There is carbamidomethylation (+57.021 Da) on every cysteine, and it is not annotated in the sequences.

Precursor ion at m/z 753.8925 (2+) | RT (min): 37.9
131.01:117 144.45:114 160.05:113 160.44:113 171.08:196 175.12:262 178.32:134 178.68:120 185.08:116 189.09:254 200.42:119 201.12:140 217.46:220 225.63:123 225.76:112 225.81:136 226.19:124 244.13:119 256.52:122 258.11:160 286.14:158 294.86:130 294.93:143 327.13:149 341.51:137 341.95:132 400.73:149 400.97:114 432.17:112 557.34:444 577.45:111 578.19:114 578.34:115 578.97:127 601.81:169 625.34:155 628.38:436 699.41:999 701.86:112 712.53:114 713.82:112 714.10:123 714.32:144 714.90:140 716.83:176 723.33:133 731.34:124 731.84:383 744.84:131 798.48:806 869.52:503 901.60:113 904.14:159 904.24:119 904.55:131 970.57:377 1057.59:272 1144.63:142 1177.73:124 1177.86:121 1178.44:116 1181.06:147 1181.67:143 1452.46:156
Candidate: STSSSSTAVAAPLATR, probability 0.99
Formula: C61H107N19O25
Precursor error: +1.3 ppm
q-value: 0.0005
Protein: Uncharacterized conserved protein (A0A0F7STY8)
Residues: 374-389
Measured neutral mass: 1505.770 Da
Fragment annotation: 175.12: y1, 557.34: y5, 628.38: y6, 699.41: y7, 798.48: y8, 869.52: y9, 970.57: y10, 1057.59: y11, 1144.63: y12, 189.09: b2, 701.86: y15-NH3²⁺, 171.08: b2-H2O, 258.11: b3-H2O, 432.17: b5-H2O

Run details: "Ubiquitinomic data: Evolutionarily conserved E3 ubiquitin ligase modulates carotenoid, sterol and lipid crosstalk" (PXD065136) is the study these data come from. Species sampled: Phaffia rhodozyma. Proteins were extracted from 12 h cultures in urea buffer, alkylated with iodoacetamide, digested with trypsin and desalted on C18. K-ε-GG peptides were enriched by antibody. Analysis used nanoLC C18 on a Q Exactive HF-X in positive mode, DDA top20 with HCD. Recorded for this sample: strain: CBS 6938; material: cells; time: 12 h culture; extract: K-ε-GG ubiquitin remnant peptide enrichment. Protein cleavage by trypsin. Fragmentation: HCD; instrument: Q Exactive HF-X.